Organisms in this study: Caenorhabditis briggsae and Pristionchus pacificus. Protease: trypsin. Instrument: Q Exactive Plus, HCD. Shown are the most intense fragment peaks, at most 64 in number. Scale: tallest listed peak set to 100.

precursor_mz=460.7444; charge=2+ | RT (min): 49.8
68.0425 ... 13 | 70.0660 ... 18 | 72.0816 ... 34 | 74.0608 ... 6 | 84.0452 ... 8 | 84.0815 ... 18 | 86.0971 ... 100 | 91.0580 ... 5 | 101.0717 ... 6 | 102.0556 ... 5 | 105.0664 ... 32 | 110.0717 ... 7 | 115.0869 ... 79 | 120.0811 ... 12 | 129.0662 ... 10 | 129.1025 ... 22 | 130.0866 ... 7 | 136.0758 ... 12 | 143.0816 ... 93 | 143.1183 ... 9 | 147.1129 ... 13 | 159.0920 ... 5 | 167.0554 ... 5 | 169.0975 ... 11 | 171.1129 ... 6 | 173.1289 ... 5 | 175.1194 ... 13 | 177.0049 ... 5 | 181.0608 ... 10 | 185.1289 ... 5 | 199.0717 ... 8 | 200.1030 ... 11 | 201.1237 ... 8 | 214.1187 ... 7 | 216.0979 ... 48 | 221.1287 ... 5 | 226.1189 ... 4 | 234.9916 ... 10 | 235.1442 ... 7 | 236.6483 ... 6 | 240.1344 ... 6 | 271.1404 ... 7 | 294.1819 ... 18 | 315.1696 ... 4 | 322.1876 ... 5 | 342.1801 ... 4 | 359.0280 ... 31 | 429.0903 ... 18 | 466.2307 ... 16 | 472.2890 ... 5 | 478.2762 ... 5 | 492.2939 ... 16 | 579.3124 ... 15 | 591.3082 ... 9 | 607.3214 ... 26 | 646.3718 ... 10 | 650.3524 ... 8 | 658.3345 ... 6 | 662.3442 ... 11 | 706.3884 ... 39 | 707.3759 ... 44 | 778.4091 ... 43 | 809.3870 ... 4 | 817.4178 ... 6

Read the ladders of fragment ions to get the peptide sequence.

Precursor m/z = 460.7444, charge = 2+, neutral mass = 919.474 Da.

From the C-terminus, the y series, with water plus one proton (19.018) as its origin:
y1 147.1129: +128.0951 = K
y2 294.1819: +147.0690 = F
y4 466.2307: +172.0488 = a gap, perhaps D + G
y5 579.3124: +113.0817 = L/I
y6 650.3524: +71.0400 = A
y7 707.3759: +57.0235 = G
y8 778.4091: +71.0332 = A
From the end of the y ladder to the whole peptide (MH+): 142.07 = maybe A + A

b ions in order from the N-terminus, measured from a proton (1.007):
b2 143.0816: +142.0743 = maybe A + A
b3 214.1187: +71.0371 = A
b4 271.1404: +57.0217 = G
b5 342.1801: +71.0397 = A

What the steps support is <gap 142.0743>AGAL<gap 172.0488>FK; they leave the rest open. L is written for L/I.

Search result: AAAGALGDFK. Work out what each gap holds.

142.0743: AA, 142.074 by calculation
172.0488: GD, 172.048 by calculation
Its calculated mass is 919.476 Da, and the precursor gives 919.474.

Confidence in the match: 0.99
Assigned peaks: imm(L/I) at 86.0971, b2 at 143.0816, a2 at 115.0869, y7 at 707.3759, y8 at 778.4091, y1-H2O at 129.1025, imm(K-NH3) at 84.0815, y2 at 294.1819, y4 at 466.2307, y5 at 579.3124, y1 at 147.1129, imm(F) at 120.0811, int AAG at 200.1030, int AG at 129.0662, int LG-CO at 143.1183, y6 at 650.3524, b4 at 271.1404, y1-NH3 at 130.0866, b3 at 214.1187, int LG at 171.1129, int AG-CO at 101.0717, int AL at 185.1289, b5 at 342.1801